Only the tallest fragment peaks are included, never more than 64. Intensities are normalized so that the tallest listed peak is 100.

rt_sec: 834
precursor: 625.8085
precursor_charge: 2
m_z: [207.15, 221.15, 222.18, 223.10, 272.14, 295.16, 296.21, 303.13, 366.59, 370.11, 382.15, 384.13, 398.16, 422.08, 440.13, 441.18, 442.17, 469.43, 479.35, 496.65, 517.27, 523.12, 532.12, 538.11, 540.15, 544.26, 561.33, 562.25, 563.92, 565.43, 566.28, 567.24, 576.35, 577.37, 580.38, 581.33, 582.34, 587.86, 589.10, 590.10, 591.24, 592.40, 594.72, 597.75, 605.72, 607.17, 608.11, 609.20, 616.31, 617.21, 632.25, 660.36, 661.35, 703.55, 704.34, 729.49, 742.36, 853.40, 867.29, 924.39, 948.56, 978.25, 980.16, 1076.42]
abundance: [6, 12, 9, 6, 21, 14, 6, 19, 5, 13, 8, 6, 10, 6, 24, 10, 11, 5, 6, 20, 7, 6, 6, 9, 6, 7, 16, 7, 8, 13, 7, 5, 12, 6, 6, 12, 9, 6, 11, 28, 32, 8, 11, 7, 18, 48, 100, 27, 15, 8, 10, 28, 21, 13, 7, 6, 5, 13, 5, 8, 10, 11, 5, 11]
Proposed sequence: RGLAYVC[+47.9847]HQR 0.90
Mods: trioxidation on C7; Chemical formula: C51H83N19O16S; Calculated mass: 1249.5986 Da; Intensity explained: 23%; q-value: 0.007; Protein match: Glutamine--tRNA ligase (QARS1, P47897); Stretches of unproven order: R1-L3
Fragment matches:
- y4, 591.24
- b6, 660.36
- y3, 440.13
- y2, 303.13
- b5, 561.33
- y6, 853.40
- b9, 1076.42
- b8, 948.56
- b4, 398.16
- y7, 924.39
- y4 isotope, 592.40
- b5-NH3, 544.26
- b5 isotope, 562.25

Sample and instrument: Sample: Homo sapiens. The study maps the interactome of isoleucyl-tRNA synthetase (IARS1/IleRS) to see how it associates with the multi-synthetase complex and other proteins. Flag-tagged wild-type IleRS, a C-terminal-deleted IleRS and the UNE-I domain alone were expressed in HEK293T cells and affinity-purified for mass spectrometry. Sample details: strain: HEK293T; material: cells; extract: anti-Flag affinity purification eluate, in-gel tryptic digest. Digested with trypsin. The peptide ions were fragmented by CID; the mass spectrometer was Orbitrap Fusion Lumos. The fragment scans are low resolution (about ±0.5 m/z).